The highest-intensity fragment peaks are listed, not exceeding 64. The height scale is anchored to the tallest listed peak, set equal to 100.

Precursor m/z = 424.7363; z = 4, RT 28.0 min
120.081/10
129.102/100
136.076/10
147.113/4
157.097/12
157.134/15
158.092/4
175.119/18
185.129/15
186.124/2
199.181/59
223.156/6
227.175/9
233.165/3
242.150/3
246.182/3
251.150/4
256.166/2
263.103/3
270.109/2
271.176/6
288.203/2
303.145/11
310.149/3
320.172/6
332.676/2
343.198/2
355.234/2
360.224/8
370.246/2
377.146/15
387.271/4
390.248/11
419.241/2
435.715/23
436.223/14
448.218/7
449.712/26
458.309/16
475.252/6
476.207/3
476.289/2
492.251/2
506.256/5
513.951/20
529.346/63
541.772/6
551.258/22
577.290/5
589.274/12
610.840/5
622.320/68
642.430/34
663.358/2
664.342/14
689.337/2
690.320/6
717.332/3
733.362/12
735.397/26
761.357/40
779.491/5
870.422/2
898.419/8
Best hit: GVYRPGDTAHIAAVLR
Chance of being right: 99%
Modified residues: none; Chemical formula: C75H122N24O21; Calculated monoisotopic mass: 1694.9216 Da; Precursor mass error: -3.3 ppm; Share of listed intensity explained: 40%; Backbone bonds with an ion: 10 of 15; Observed mass: 1694.916 Da; Order not shown by the fragments: G1-V2, Y3-R4, P5-D7, T8-A9
Peak assignments: 129.102 -> a2, 529.346 -> y5, 642.430 -> y6, 513.951 -> y14+++, 175.119 -> y1, 458.309 -> y4, 157.097 -> b2, 390.248 -> y7++, 136.076 -> imm(Y), 271.176 -> y2-NH3, 779.491 -> y7, 610.840 -> y12++, 387.271 -> y3, 158.092 -> y1-NH3, 242.150 -> internal AAV, 310.149 -> internal TAH, 288.203 -> y2, 419.241 -> internal VYR, 270.109 -> internal PGD, 370.246 -> y3-NH3, 476.289 -> y9++, 355.234 -> internal IAAV, 256.166 -> internal IAA

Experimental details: Derived from Myxococcus xanthus DK 1622. Sample details: strain: DK1622 derivative. Proteolysis was carried out with trypsin. Spectrometer: Q Exactive.